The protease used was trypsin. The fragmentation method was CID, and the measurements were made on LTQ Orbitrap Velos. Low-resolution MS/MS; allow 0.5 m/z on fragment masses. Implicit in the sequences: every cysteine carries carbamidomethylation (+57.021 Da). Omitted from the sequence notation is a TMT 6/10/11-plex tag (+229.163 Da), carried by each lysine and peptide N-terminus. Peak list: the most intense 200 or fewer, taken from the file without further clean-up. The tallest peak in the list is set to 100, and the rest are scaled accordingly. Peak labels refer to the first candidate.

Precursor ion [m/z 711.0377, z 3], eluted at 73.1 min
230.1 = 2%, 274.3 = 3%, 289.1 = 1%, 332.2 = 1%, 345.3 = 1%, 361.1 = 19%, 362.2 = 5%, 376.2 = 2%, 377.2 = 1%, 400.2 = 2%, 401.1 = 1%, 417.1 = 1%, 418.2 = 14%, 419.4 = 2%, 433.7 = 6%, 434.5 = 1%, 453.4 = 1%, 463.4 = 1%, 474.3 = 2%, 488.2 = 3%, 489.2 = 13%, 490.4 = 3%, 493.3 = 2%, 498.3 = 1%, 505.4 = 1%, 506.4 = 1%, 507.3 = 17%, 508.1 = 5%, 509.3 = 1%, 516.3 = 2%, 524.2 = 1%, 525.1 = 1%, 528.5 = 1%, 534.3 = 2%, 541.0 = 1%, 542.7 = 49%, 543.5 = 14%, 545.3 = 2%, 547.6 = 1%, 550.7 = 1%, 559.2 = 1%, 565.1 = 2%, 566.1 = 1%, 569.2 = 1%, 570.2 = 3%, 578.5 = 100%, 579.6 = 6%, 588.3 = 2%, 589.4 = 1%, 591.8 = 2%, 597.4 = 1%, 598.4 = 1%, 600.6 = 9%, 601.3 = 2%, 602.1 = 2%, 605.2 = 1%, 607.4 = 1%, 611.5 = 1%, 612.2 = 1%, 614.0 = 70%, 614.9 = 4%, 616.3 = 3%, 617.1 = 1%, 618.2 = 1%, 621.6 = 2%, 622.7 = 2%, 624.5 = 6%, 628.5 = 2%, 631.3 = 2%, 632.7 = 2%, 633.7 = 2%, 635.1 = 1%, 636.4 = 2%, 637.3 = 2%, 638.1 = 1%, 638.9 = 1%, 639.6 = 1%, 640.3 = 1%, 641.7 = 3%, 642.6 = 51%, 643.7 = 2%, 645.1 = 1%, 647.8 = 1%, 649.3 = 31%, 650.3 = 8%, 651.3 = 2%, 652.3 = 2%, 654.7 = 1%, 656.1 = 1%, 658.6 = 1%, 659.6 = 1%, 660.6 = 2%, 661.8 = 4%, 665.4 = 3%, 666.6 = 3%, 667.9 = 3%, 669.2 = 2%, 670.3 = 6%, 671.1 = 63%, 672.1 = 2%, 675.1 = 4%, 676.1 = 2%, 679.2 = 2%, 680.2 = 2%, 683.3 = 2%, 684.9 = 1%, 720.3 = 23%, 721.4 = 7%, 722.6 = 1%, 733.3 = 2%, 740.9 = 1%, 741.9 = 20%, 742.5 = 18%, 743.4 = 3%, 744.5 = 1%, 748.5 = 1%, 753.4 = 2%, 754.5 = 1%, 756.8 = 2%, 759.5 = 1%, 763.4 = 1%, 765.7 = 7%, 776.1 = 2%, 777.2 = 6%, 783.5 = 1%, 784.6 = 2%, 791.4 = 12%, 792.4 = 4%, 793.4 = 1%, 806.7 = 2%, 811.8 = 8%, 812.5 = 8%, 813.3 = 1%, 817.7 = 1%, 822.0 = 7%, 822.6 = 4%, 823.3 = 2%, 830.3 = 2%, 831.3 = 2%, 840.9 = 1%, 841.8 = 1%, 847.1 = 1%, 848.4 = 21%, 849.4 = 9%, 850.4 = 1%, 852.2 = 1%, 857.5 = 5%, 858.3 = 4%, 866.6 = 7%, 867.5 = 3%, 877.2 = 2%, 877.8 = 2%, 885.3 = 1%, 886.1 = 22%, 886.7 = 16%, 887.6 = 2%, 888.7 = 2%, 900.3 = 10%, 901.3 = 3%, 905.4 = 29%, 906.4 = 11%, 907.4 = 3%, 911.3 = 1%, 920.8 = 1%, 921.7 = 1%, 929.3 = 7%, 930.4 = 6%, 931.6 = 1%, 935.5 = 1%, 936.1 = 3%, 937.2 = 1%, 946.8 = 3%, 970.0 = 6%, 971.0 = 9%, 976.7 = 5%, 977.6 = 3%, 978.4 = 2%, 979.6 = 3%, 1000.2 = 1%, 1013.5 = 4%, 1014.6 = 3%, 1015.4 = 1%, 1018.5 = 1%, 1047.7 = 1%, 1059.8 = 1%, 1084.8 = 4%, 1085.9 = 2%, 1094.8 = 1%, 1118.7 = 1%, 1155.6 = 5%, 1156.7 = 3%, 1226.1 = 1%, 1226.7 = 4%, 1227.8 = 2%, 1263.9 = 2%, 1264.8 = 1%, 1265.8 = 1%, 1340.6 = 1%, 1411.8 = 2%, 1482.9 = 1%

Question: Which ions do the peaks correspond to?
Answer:
m/z 274.3: y(2)
m/z 361.1: y(3)
m/z 418.2: y(4)
m/z 489.2: y(5)
m/z 649.3: y(6)
m/z 720.3: y(7)
m/z 791.4: y(8)
m/z 848.4: y(9)
m/z 905.4: y(10)
m/z 866.6: b(5)
m/z 1013.5: b(6)
m/z 542.7: b(7)++
m/z 1155.6: b(8)
m/z 578.5: b(8)++
m/z 1226.7: b(9)
m/z 614.0: b(9)++
m/z 642.6: b(10)++
m/z 671.1: b(11)++
m/z 1411.8: b(12)
m/z 741.9: b(13)++
m/z 822.0: b(14)++
m/z 857.5: b(15)++
m/z 886.1: b(16)++
m/z 507.3: b(6)++ or b(2)-NH3
m/z 362.2: y(3) iso1
m/z 490.4: y(5) iso1
m/z 650.3: y(6) iso1
m/z 721.4: y(7) iso1
m/z 792.4: y(8) iso1
m/z 867.5: b(5) iso1
m/z 906.4: y(10) iso1
m/z 1014.6: b(6) iso1
m/z 1156.7: b(8) iso1
m/z 1227.8: b(9) iso1

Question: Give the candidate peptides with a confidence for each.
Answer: FFTQLFAAAGGAACAGSVR (high, 99%)

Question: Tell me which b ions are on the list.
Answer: b5, b6, b7, b8, b9, b10, b11, b12, b13, b14, b15 and b16.